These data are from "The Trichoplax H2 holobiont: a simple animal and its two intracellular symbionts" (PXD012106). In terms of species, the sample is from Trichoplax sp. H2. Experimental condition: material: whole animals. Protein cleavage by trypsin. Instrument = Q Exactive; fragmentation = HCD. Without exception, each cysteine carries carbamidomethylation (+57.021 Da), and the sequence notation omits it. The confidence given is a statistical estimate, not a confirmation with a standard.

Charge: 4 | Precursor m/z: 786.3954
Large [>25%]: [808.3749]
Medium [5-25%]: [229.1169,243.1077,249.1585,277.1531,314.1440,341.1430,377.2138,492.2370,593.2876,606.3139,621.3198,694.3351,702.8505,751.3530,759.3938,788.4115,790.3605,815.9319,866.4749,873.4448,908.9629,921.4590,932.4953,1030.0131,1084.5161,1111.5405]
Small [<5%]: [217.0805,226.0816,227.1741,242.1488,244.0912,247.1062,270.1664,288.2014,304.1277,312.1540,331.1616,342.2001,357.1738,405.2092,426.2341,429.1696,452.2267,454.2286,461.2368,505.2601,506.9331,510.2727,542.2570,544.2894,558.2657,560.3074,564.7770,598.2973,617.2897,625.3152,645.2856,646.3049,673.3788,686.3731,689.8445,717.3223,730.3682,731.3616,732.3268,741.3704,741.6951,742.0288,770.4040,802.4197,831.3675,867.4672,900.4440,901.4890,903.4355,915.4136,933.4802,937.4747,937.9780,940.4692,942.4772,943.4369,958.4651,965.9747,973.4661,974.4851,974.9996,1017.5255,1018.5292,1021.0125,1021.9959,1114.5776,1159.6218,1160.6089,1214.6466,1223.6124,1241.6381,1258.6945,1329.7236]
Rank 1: KSDTKLDPDQIYLLDAGGQYLGGTTDTTR (99%)
Elemental formula: C135H216N36O50
Bond coverage: 21 of 28
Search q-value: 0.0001
Source protein: Xaa-Pro aminopeptidase 1 (TRIADDRAFT_64367, B3SBN7)
Order taken from the database: K1-D3, T4-K5, P8-Q10, T27-R29
Assignments: 377.2138 is y3 +TTR | 492.2370 is y4 +D | 593.2876 is y5 +T | 694.3351 is y6 +T | 751.3530 is y7 +G | 808.3749 is y8 +G | 921.4590 is y9 +L | 461.2368 is y9^2 | 1084.5161 is y10 +Y | 331.1616 is b3 +KSD | 560.3074 is b5 +TK | 673.3788 is b6 +L | 788.4115 is b7 +D | 564.7770 is b10^2 +PDQ | 1241.6381 is b11 +I | 621.3198 is b11^2 | 702.8505 is b12^2 +Y | 759.3938 is b13^2 +L | 815.9319 is b14^2 +L | 544.2894 is b14^3 | 873.4448 is b15^2 +D | 908.9629 is b16^2 +A | 606.3139 is b16^3 | 937.4747 is b17^2 +G | 625.3152 is b17^3 | 965.9747 is b18^2 +G | 1030.0131 is b19^2 +Q | 1111.5405 is b20^2 +Y | 741.3704 is b20^3 | 790.3605 is y8-H2O | 903.4355 is y9-H2O | 452.2267 is y9-H2O^2 | 770.4040 is b7-H2O | 867.4672 is b8-H2O | 1223.6124 is b11-H2O | 900.4440 is b16-NH3^2 | 1021.0125 is b19-H2O^2 | 217.0805 is DT internal | 227.1741 is LL internal | 229.1169 is LD internal | 242.1488 is QI internal | 243.1077 is GGQ internal | 244.0912 is DQ internal | 249.1585 is IY-CO internal | 277.1531 is IY internal | 314.1440 is AGGQ internal | 341.1430 is PDQ internal | 342.2001 is LLD internal | 357.1738 is DQI internal | 405.2092 is QIY internal | 454.2286 is PDQI internal | 505.2601 is YLLD internal | 617.2897 is PDQIY internal | 730.3682 is PDQIYL internal